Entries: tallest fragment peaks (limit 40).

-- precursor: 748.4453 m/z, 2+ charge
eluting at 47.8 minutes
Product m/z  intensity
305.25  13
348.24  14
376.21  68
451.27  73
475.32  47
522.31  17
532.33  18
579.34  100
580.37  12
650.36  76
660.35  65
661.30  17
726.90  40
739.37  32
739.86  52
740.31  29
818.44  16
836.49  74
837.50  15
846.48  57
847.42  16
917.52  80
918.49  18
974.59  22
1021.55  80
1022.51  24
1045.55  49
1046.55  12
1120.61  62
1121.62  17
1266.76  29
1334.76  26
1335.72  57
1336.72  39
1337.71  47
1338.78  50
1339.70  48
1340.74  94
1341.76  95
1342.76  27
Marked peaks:
* 451.27 = y1 +K[TMTpro]
* 522.31 = y2 +A
* 579.34 = y3 +G
* 650.36 = y4 +A
* 836.49 = y5 +W
* 1021.55 = y7 +GQ
* 1120.61 = y8 +V
* 376.21 = b1 +[TMTpro]-A
* 475.32 = b2 +V
* 532.33 = b3 +G
* 660.35 = b4 +Q
* 846.48 = b5 +W
* 917.52 = b6 +A
* 974.59 = b7 +G
* 1045.55 = b8 +A
* 348.24 = a1
* 818.44 = a5 or y5-H2O
* 739.37 = precursor-H2O^2
* 580.37 = y3+i
* 661.30 = b4+i
* 837.50 = y5+i
* 847.42 = b5+i
* 918.49 = b6+i
* 1022.51 = y7+i
* 1046.55 = b8+i
* 1121.62 = y8+i
Proposed peptides: {"[TMTpro]-AVGQWAGAK[TMTpro]": "secure"}
Formula: C56[13C]14H112N14[15N]4O17
Precursor error: -2.9 ppm
Intensity explained: 63%
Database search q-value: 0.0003
Protein: GH3 domain-containing protein (GHDC, Q8N2G8)
Protein positions: 409-417
Taxon: Homo sapiens
Neutral mass: 1494.876 Da
Stretches of unproven order: none

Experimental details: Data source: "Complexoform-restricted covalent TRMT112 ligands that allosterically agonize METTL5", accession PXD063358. The specimen is from Homo sapiens. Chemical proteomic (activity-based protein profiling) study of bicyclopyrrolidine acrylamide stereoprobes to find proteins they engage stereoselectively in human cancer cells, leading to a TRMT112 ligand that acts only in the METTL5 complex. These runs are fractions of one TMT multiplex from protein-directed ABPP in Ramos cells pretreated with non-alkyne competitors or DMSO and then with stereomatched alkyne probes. Sample details: strain: Ramos; material: cells; extract: streptavidin enrichment of probe-labelled proteins (protein-directed ABPP); method: TMT multiplex, MS3, Orbitrap; multiplexed conditions: DMSO or competitors FWG-1A, FWG-1B, FWG-2A, FWG-2B (50 µM, 3 h) followed by alkyne probes FWG-3A, FWG-3B, FWG-4A, FWG-4B (10 µM, 1 h); fraction: 09. The proteins underwent trypsin digestion. Which fragmentation method? CID. Low-resolution MS/MS; allow 0.5 m/z on fragment masses.